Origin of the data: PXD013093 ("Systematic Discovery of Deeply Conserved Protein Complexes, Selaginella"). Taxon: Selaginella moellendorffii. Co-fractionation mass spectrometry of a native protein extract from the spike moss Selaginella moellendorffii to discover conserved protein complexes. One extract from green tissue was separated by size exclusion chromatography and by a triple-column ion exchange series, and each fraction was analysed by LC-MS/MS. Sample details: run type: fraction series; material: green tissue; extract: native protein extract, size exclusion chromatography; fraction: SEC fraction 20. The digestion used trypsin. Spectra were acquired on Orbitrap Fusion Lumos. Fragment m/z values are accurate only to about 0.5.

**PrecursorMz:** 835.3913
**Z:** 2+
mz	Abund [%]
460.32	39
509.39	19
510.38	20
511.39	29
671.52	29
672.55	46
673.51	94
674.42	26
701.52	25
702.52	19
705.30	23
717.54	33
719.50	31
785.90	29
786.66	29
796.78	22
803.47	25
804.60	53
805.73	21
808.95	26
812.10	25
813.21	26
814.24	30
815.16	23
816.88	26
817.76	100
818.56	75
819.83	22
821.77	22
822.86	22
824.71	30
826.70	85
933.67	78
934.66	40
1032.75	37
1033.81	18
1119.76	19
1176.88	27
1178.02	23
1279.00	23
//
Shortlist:
* SSSMTGSVESGTVAVDR	near certain, 99%
Chemical formula: C65H112N20O29S
Monoisotopic mass: 1668.7625 Da
Precursor error: +3.3 ppm
Intensity explained: 38%
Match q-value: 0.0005
Protein match: Uncharacterized protein (SELMODRAFT_94950, D8RJ94)
Position in protein: 859-875
Organism: Selaginella moellendorffii
Precursor neutral mass: 1668.768 Da
Stretches of unproven order: M4-T5, G11-V13, A14-R17
Marked peaks:
| m/z | ion |
|---|---|
| 826.70 | precursor-H2O^2 |
| 933.67 | y9 |
| 804.60 | y8 |
| 934.66 | y9 isotope |
| 460.32 | y4 |
| 1032.75 | y10 |
| 717.54 | y7 |
| 719.50 | b8-H2O |
| 1176.88 | y12 |
| 1178.02 | y12 isotope |
| 705.30 | y14^2 |
| 805.73 | y8 isotope |
| 1119.76 | y11 |
| 1033.81 | y10 isotope |